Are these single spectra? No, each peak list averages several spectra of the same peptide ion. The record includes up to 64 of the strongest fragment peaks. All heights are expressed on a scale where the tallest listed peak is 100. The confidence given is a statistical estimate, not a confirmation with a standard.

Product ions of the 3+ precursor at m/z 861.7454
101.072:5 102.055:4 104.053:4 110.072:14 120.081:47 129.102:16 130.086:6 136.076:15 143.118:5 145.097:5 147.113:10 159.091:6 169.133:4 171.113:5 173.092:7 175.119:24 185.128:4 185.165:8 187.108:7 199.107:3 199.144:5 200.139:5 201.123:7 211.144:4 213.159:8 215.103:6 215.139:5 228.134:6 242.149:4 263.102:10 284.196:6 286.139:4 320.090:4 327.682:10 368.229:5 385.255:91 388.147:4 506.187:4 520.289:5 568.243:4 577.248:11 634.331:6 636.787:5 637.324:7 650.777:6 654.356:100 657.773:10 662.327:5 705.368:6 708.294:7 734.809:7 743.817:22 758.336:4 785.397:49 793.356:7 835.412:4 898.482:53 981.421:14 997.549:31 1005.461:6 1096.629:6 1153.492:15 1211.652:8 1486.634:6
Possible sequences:
* ATPHIN[+0.9840]AEM[+15.9949]GDFADVVLMPGDPLR [90%]
Modified residues: deamidation on N6 and oxidation on M9; Formula: C112H175N29O37S2; Theoretical neutral mass: 2582.2145 Da; Backbone bonds with an ion: 10 of 23; Source protein: Purine nucleoside phosphorylase DeoD-type (deoD, P0ABP8); Taxon: Escherichia coli
Ions assigned: 102.055 = immonium E, 104.053 = immonium M, 110.072 = immonium H, 120.081 = immonium F, 145.097 = a2, 171.113 = internal-TP-CO, 173.092 = b2, 175.119 = y1, 185.165 = internal-VL-CO, 187.108 = internal-DV-CO, 199.107 = internal-TP, 199.144 = internal-VV, 211.144 = internal-PL, 213.159 = internal-VL, 215.103 = internal-DV, 242.149 = a3, 263.102 = internal-DF, 286.139 = internal-ADV, 320.090 = internal-M[+15.9949]GD, 327.682 = y6^2, 368.229 = y3-NH3, 385.255 = y3, 520.289 = b5, 637.324 = y6-NH3, 654.356 = y6, 785.397 = y7, 898.482 = y8, 997.549 = y9, 1005.461 = b19-NH3^2, 1096.629 = y10, 1211.652 = y11

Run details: Sample origin: Escherichia coli. Ion dissociation was performed by HCD.